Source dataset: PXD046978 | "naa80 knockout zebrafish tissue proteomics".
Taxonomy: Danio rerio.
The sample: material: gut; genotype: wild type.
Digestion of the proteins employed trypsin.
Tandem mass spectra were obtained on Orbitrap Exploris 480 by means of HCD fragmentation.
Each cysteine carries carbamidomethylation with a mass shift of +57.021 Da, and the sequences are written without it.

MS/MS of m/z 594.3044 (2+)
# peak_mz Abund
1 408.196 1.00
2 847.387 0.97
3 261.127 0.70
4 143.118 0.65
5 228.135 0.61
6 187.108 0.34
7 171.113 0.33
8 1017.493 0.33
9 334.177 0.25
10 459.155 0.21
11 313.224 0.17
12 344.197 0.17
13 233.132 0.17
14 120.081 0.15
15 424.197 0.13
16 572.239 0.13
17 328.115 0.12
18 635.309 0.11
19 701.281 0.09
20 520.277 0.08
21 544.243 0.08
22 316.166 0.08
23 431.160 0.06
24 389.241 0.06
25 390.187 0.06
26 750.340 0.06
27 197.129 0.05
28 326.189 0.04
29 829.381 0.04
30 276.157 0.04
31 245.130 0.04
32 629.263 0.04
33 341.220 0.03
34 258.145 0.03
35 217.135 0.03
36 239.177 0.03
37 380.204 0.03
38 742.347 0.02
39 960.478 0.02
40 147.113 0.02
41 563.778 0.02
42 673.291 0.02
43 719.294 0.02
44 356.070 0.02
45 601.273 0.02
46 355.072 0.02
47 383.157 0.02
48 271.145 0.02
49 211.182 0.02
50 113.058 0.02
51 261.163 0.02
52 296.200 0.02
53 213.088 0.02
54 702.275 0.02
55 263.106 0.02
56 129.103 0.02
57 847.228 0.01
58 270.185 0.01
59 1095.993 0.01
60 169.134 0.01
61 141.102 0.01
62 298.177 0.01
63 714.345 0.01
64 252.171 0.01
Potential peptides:
1. AVGLPDDMIEK, probability 99%
Modifications: none
Formula: C51H86N12O18S
Calculated monoisotopic mass: 1186.5904 Da
Precursor mass error: +3.3 ppm
Cleavages seen: 9 of 10
Species: Danio rerio
Stretches of unproven order: A1-V2
Fragment annotation: 147.113 (y1), 276.157 (y2), 389.241 (y3), 520.277 (y4), 635.309 (y5), 750.340 (y6), 847.387 (y7), 424.197 (y7^2+), 960.478 (y8), 1017.493 (y9), 171.113 (b2), 228.135 (b3), 341.220 (b4), 129.103 (y1-H2O), 258.145 (y2-H2O), 829.381 (y7-H2O), 143.118 (a2), 313.224 (a4), 213.088 (internal PD), 328.115 (internal PDD), 459.155 (internal PDDM), 572.239 (internal PDDMI), 701.281 (internal PDDMIE)